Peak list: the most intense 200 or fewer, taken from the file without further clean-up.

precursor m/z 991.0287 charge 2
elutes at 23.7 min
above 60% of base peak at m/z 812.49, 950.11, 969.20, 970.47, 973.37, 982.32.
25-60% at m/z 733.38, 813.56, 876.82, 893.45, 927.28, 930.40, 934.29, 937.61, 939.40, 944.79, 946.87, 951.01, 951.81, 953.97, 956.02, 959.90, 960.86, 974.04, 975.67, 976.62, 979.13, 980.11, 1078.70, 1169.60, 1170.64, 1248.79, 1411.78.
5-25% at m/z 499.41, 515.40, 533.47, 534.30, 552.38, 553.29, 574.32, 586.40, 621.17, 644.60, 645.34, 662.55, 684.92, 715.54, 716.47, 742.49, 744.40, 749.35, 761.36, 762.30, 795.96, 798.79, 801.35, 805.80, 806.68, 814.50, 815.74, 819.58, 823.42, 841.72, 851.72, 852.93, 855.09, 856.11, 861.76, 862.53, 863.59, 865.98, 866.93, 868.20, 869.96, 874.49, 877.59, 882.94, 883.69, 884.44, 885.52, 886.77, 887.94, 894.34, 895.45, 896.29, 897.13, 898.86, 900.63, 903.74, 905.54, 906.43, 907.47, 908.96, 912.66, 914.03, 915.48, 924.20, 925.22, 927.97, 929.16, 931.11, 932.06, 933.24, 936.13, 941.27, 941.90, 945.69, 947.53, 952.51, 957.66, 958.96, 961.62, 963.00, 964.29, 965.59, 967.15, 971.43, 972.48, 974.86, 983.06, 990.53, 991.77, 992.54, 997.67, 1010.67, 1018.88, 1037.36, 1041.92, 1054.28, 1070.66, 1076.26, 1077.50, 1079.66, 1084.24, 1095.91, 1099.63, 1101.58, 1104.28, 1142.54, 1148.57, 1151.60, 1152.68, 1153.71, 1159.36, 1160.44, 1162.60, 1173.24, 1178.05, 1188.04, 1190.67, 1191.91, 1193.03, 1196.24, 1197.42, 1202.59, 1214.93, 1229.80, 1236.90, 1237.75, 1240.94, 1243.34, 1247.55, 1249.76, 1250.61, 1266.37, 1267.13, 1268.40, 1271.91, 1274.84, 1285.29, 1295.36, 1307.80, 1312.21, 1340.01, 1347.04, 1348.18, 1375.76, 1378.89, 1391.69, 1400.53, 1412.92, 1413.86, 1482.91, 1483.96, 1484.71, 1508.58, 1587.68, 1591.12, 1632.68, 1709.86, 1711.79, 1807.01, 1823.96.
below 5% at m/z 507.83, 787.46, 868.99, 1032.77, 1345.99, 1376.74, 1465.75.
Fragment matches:
mz,ion
515.40,y5
586.40,y6 +A
715.54,y7 +E
812.49,y8 +P
1078.70,y10 +EH
1248.79,y12 +GI
1411.78,y13 +Y
1482.91,y14 +A
869.96,y16 2+ +QK
499.41,b4
733.38,b6 +AY
1169.60,b10
1807.01,b17
1465.75,y14-NH3
552.38,b5-H2O
1151.60,b10-H2O
982.32,prec-H2O 2+
813.56,y8 M+1
1079.66,y10 M+1
1170.64,b10 M+1
1249.76,y12 M+1
1412.92,y13 M+1
Suggested sequence: EIQKAYGIEHPEAGVALR (confidence 90%)
PTMs: none; Molecular formula: C88H141N25O27; Precursor mass error: -0.0 ppm; Intensity explained: 18%; Bonds covered: 10 of 17; Order not fixed by the main ion series: E1-I2, Q3-K4, G7-I8, E9-H10, G14-L17

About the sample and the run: The sample was digested using trypsin. Fragmentation by CID; spectra measured on LTQ Orbitrap Elite. Fragment m/z values are accurate only to about 0.5.